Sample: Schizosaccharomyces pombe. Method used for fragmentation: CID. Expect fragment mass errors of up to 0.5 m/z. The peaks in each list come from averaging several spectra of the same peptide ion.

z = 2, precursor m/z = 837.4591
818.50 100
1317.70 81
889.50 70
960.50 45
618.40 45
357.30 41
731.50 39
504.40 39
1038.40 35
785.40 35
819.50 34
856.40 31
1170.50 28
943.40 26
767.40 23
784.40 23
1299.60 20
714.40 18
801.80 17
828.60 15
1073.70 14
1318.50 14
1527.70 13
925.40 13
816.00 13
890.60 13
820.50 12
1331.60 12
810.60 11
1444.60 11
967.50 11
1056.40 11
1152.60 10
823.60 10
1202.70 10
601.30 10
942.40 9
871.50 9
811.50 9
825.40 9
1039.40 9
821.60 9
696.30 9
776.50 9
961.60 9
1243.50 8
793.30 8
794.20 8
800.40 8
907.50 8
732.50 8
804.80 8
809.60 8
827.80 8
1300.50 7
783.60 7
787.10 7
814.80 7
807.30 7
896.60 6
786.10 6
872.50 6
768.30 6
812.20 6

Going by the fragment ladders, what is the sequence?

The precursor ion (m/z 837.4591, charge 2+) has a neutral mass of 1672.904 Da.

Series: y; read from: C-terminus; start: water plus a proton (19.018):
y 357.30: +338.28 = a gap (residues unknown)
y 504.40: +147.10 = F
y 618.40: +114.00 = N
y 731.50: +113.10 = L/I
y 818.50: +87.00 = S
y 889.50: +71.00 = A
y 960.50: +71.00 = A
y 1073.70: +113.20 = L/I
y 1202.70: +129.00 = E
y 1331.60: +128.90 = E
From the last y ion up to MH+: 342.31 = possibly R + W

With a proton (1.007) as the starting point, the b ladder from the N-terminus reads:
b 601.30: +600.29 = a gap (residues unknown)
b 714.40: +113.10 = L/I
b 785.40: +71.00 = A
b 856.40: +71.00 = A
b 943.40: +87.00 = S
b 1170.50: +227.10 = possibly A + R, or K/Q + V, or L/I + N
b 1317.70: +147.20 = F
b 1527.70: +210.00 = possibly L/I + P
MH+ minus water minus the last b ion: 128.20 = K/Q

Putting the steps together: <gap 342.31>EELAASLNF<gap 210.00>(K/Q). This is not a full sequence. L = Leu or Ile.

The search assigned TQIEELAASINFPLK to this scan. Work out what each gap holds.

- TQI: calculated 342.190, observed 342.31
- PL: calculated 210.137, observed 210.00
The whole peptide comes to 1672.904 Da, against 1672.904 measured.

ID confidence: 0.99
Ion assignments:
357.30	y3+
504.40	y4+
618.40	y5+
731.50	y6+
818.50	y7+
889.50	y8+
960.50	y9+
1073.70	y10+
1202.70	y11+
1331.60	y12+
787.10	y14++
601.30	b5+
714.40	b6+
785.40	b7+
856.40	b8+
943.40	b9+
1170.50	b11+
1317.70	b12+
1527.70	b14+
800.40	y7-H2O+
871.50	y8-H2O+
696.30	b6-H2O+
767.40	b7-H2O+
925.40	b9-H2O+
1152.60	b11-H2O+
1299.60	b12-H2O+
828.60	precursor-H2O++
732.50	y6+ isotope
819.50	y7+ isotope
890.60	y8+ isotope
961.60	y9+ isotope
1300.50	b12-H2O+ isotope
1318.50	b12+ isotope